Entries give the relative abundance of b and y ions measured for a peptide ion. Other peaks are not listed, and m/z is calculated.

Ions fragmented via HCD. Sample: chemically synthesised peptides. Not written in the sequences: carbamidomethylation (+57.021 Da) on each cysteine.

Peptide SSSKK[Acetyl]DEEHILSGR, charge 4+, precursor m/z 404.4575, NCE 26
175.071 (15) [b2], 175.119 (1) [y1], 232.140 (3) [y2], 273.174 (1) [y5++], 319.172 (27) [y3],
341.703 (12) [y6++], 406.225 (9) [y7++], 409.211 (1) [y10+++], 432.257 (63) [y4], 451.909 (18) [y11+++],
470.746 (7) [y8++], 480.920 (99) [y12+++], 509.930 (100) [y13+++], 528.259 (19) [y9++], 535.741 (12) [b9++],
545.341 (30) [y5], 613.312 (38) [y10++], 677.360 (9) [y11++], 682.399 (5) [y6], 933.416 (2) [b8]

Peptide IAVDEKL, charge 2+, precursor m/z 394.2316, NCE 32
132.102 (25) [y1], 185.128 (80) [b2], 260.197 (100) [y2], 337.690 (5) [y6++], 389.239 (62) [y3],
504.266 (60) [y4], 603.335 (49) [y5], 656.361 (10) [b6], 674.372 (74) [y6]

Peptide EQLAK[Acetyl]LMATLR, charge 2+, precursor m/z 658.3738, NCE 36
175.119 (22) [y1], 258.108 (43) [b2], 288.203 (7) [y2], 371.193 (9) [b3], 389.251 (14) [y3],
437.763 (4) [y7++], 442.230 (1) [b4], 460.288 (31) [y4], 591.328 (69) [y5], 612.335 (2) [b5],
704.412 (100) [y6], 874.518 (76) [y7], 945.555 (95) [y8], 1058.639 (65) [y9]

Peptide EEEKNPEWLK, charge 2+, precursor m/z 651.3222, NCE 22
147.113 (52) [y1], 259.092 (24) [b2], 260.197 (41) [y2], 388.135 (19) [b3], 446.276 (38) [y3],
457.758 (17) [y7++], 516.230 (16) [b4], 521.727 (11) [b8++], 522.280 (84) [y8++], 575.319 (4) [y4],
578.269 (12) [b9++], 586.801 (27) [y9++], 630.273 (35) [b5], 672.372 (100) [y5], 786.414 (67) [y6],
856.368 (17) [b7], 914.509 (24) [y7], 1042.448 (19) [b8], 1043.552 (20) [y8], 1155.532 (20) [b9]

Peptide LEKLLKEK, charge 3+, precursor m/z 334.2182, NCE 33
147.113 (100) [y1], 243.134 (7) [b2], 276.155 (81) [y2], 371.229 (57) [b3], 379.760 (14) [y6++],
404.250 (88) [y3], 484.313 (62) [b4], 517.334 (76) [y4], 630.419 (97) [y5]

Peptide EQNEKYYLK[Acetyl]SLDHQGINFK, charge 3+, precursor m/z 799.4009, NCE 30
147.113 (89) [y1], 258.108 (65) [b2], 294.181 (57) [y2], 372.151 (18) [b3], 408.224 (63) [y3],
422.227 (23) [y7++], 501.194 (16) [b4], 578.330 (63) [y5], 579.799 (49) [y10++], 664.852 (68) [y11++],
706.388 (44) [y6], 721.394 (20) [y12++], 792.352 (15) [b6], 802.925 (64) [y13++], 843.447 (74) [y7],
884.457 (100) [y14++], 948.504 (57) [y15++], 958.474 (65) [y8], 1013.026 (15) [y16++], 1052.011 (44) [b17++],
1068.500 (18) [b8], 1070.047 (62) [y17++], 1071.558 (18) [y9], 1125.545 (19) [b18++], 1158.590 (94) [y10],
1328.696 (44) [y11]